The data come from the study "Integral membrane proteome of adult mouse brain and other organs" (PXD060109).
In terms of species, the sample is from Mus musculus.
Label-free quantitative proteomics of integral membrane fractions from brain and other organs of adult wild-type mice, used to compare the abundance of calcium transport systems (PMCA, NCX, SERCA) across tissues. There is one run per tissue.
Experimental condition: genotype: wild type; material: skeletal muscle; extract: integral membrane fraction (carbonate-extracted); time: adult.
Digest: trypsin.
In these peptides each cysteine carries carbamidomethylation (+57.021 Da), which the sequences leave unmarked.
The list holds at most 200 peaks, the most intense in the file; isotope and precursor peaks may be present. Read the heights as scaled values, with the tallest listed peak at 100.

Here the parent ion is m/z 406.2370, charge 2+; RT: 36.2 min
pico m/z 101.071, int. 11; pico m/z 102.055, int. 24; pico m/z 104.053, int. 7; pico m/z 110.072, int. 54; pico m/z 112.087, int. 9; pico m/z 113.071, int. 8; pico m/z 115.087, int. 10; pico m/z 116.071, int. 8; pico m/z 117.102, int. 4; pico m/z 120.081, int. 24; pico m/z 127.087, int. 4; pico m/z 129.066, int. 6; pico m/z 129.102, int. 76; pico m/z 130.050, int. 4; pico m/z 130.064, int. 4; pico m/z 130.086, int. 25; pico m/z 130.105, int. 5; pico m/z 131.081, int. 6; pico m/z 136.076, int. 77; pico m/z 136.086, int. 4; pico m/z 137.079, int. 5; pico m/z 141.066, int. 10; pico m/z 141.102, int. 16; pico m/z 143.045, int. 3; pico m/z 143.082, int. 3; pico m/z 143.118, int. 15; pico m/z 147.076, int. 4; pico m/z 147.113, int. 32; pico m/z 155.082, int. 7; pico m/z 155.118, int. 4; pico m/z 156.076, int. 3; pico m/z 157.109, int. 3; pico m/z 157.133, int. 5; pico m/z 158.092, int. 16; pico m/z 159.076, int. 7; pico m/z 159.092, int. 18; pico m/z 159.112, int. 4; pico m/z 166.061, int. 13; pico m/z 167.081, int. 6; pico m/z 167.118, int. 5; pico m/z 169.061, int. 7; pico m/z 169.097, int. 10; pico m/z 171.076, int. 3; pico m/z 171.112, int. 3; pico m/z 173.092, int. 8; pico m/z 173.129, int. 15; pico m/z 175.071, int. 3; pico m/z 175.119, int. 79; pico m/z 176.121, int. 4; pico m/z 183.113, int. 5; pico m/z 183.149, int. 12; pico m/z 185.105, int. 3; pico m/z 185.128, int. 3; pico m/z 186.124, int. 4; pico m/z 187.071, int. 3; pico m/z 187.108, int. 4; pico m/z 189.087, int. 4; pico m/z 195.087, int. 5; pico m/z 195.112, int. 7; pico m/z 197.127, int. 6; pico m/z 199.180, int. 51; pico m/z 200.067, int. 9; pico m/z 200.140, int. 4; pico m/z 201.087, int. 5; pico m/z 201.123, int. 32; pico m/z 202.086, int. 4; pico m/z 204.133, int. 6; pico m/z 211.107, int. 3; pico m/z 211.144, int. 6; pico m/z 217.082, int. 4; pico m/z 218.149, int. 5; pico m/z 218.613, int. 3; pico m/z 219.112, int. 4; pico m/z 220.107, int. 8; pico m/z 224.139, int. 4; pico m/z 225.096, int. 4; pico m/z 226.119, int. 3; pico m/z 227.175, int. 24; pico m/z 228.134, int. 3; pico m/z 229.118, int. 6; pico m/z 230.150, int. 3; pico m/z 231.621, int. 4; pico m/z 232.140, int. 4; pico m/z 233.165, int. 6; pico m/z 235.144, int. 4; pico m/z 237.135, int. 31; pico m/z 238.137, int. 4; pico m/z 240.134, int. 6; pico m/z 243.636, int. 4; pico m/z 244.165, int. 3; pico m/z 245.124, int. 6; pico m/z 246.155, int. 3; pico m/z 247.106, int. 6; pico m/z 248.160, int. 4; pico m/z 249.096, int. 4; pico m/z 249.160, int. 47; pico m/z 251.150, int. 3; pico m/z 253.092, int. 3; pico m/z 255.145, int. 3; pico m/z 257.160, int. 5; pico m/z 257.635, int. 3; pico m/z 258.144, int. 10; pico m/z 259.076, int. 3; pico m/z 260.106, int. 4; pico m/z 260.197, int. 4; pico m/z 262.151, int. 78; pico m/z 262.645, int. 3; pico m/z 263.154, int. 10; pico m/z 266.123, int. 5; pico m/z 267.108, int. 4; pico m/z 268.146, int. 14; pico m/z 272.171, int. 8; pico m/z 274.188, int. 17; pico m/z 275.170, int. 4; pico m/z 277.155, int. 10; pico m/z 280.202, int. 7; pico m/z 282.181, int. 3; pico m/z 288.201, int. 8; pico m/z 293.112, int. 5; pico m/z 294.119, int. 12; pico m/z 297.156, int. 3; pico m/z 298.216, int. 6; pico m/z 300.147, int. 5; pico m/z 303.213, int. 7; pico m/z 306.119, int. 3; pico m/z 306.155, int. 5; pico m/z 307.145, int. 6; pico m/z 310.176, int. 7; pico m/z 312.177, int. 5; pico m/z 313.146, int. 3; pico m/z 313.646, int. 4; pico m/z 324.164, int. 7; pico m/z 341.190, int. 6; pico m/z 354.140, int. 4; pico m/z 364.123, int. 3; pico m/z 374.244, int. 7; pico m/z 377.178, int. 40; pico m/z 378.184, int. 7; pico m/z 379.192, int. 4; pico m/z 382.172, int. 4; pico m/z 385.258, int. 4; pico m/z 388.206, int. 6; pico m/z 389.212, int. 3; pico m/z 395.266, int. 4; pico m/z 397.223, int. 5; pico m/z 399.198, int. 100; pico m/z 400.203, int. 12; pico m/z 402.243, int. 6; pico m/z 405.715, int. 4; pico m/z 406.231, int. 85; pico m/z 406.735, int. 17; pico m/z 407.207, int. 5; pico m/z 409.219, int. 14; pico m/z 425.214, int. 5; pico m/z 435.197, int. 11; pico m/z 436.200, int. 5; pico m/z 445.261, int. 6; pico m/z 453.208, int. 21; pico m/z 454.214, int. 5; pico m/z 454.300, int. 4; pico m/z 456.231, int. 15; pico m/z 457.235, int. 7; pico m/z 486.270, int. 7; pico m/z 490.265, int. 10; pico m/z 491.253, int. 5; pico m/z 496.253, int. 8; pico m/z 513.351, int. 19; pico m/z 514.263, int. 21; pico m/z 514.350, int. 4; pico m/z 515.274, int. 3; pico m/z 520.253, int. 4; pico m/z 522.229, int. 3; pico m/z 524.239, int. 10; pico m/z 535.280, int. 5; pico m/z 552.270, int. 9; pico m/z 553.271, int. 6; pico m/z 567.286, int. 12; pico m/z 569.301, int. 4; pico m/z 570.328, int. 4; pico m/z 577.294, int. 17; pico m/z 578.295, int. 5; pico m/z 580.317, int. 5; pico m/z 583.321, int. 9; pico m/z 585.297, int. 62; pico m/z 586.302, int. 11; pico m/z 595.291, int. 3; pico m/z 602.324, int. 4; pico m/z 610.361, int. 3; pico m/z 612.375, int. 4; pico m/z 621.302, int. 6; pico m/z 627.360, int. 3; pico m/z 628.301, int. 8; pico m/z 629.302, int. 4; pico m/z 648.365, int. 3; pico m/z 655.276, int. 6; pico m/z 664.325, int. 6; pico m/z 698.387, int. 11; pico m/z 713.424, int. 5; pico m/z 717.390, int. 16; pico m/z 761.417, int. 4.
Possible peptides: {"TVHS[+27.9949]VIK": 0.25, "something else": 0.75}
Neutral mass: 810.459 Da
Assignments: 147.11 -> y1 | 260.20 -> y2 | 201.12 -> b2 | 453.21 -> b4 | 552.27 -> b5 | 129.10 -> y1-H2O | 130.09 -> y1-NH3 | 183.11 -> b2-H2O | 435.20 -> b4-H2O | 173.13 -> a2 | 425.21 -> a4 | 110.07 -> imm H | 436.20 -> b4-H2O M+1 | 454.21 -> b4 M+1 | 553.27 -> b5 M+1